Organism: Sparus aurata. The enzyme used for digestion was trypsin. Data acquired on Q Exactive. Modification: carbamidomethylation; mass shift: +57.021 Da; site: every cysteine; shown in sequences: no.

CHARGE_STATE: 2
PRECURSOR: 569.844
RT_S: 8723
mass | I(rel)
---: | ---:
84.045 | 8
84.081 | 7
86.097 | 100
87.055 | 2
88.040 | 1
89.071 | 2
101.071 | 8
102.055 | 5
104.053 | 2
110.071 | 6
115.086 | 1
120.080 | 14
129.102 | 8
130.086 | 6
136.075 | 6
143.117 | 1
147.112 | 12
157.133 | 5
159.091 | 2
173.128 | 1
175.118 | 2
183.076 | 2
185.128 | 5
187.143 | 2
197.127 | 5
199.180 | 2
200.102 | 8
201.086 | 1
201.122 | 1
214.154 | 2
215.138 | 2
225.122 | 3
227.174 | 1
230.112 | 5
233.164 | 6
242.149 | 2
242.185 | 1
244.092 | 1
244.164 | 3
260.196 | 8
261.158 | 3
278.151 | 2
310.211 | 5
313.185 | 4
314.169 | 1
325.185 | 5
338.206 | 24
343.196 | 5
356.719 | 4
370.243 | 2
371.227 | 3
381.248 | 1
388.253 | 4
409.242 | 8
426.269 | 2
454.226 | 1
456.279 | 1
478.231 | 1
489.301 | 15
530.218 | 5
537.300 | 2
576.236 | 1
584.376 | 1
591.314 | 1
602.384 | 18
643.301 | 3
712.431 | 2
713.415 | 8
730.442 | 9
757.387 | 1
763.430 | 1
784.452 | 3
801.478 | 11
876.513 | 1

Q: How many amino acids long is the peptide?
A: It contains 10 residues.

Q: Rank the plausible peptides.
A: [Gln->pyro-Glu]-QLLAQLTQLK
Posterior probability: 99%

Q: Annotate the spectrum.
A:
ion	m/z
y1	147.11
y2	260.20
y3	388.25
y4	489.30
y5	602.38
y6	730.44
y7	801.48
b2	225.12
b3	338.21
b4	409.24
b5	537.30
y1-H2O	129.10
y1-NH3	130.09
y2-H2O	242.19
y3-H2O	370.24
y3-NH3	371.23
y5-H2O	584.38
y6-H2O	712.43
y6-NH3	713.42
y6-H2O^2	356.72
y7-NH3	784.45
a1	84.05
a2	197.13
a3	310.21
a4	381.25
internal LA-CO	157.13
internal LA	185.13
internal LT-CO	187.14
internal LL-CO	199.18
internal AQ	200.10
internal QL-CO	214.15
internal LT	215.14
internal LL	227.17
internal TQ	230.11
internal QL	242.15
internal LAQ	313.19
internal QLT-H2O	325.19
internal QLT	343.20
internal LLAQ	426.27
internal LTQL	456.28
immonium K-NH3	84.08
immonium L/I	86.10
immonium Q	101.07
Looks chimeric with: REEDLLNELLAEMK, charge 3, m/z 568.29; its peaks: y2 278.15, y4 478.23, b4 530.22, y5 591.31, b5 643.30